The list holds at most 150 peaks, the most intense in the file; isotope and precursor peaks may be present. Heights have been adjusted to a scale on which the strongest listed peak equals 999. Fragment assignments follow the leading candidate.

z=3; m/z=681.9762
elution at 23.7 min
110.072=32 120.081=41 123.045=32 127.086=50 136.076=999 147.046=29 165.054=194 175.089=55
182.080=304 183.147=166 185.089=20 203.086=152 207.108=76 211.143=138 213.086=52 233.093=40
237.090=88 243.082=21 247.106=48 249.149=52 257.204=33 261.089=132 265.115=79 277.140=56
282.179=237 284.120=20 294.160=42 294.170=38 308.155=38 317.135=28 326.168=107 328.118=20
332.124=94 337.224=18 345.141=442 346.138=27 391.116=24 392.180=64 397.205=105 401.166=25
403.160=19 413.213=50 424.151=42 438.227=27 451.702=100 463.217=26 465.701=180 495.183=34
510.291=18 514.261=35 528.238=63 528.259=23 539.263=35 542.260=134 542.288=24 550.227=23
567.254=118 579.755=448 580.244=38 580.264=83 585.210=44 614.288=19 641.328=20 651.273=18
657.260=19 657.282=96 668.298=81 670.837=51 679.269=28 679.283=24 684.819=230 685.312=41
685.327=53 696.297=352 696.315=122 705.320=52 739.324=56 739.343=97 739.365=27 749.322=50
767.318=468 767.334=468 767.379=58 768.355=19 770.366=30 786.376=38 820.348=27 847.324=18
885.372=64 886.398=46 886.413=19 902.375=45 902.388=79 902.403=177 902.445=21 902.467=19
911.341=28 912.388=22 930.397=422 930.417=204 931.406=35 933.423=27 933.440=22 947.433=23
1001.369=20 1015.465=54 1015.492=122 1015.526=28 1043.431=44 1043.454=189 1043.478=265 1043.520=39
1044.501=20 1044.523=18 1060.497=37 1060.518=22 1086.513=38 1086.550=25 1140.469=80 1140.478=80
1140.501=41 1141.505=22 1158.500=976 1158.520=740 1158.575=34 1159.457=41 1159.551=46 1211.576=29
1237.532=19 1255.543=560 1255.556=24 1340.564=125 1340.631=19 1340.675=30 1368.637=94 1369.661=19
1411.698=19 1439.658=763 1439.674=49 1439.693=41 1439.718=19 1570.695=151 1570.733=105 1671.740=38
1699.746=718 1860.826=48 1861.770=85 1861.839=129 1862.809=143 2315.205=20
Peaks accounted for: y1 +Y (182.080), y2 +Y (345.141), y7 (886.398), b2 +RH (294.170), b5 +GSE (567.254), b6 +E (696.297), b7 +A (767.334), b8 +Y (930.397), b8 2+ (465.701), b9 +I (1043.478), b10 +D (1158.520), b10 2+ (579.755), b11 +P (1255.556), b12 +I (1368.637), b12 2+ (684.819), b13 +A (1439.693), b14 +M (1570.733), b15 +E (1699.746), b16 +Y (1862.809), b2-NH3 (277.140), b5-NH3 (550.227), b6-NH3 (679.269), b7-H2O (749.322), b8-H2O (912.388), b10-H2O (1140.501), b11-H2O (1237.532), a5 (539.263), a7 (739.343), a8 (902.403), internal PI-CO (183.147), internal DP-CO (185.089), internal PI (211.143), internal DP (213.086), internal ME-CO (233.093), internal ME (261.089), internal PIA (282.179), internal IDP (326.168), internal AME (332.124), internal YID (392.180), internal DPIA (397.205), internal MEY (424.151), internal AMEY (495.183), internal PIAME (542.260), internal PIAMEY (705.320), Imm-H (110.072), Imm-Y (136.076), b12 2+ iso1 (685.327), b8 iso1 (931.406), b10-H2O iso1 (1141.505)
Sequence: RHGSEEAYIDPIAMEYY, high
Modified residues: none
Elemental formula: C91H130N22O30S
Error: +1.2 ppm
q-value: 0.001
Taxon: Homo sapiens
Measured neutral mass: 2042.907 Da
Order not fixed by the main ion series: R1-H2, G3-E5

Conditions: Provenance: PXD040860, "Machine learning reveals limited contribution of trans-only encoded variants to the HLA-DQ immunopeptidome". This one is from Homo sapiens. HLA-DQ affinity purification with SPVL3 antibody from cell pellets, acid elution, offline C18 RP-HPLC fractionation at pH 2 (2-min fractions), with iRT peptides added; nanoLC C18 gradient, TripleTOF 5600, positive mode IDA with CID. The sample: run type: fraction series; strain: IHW09061; material: HLA-homozygous B lymphoblastoid cells; medium: RPMI with 15% fetal bovine serum and sodium pyruvate; extract: HLA-DQ-bound peptides (SPVL3 antibody affinity eluate); fraction: RP-HPLC fraction 24. Digestion enzyme: none used. The spectra were recorded on TripleTOF 5600.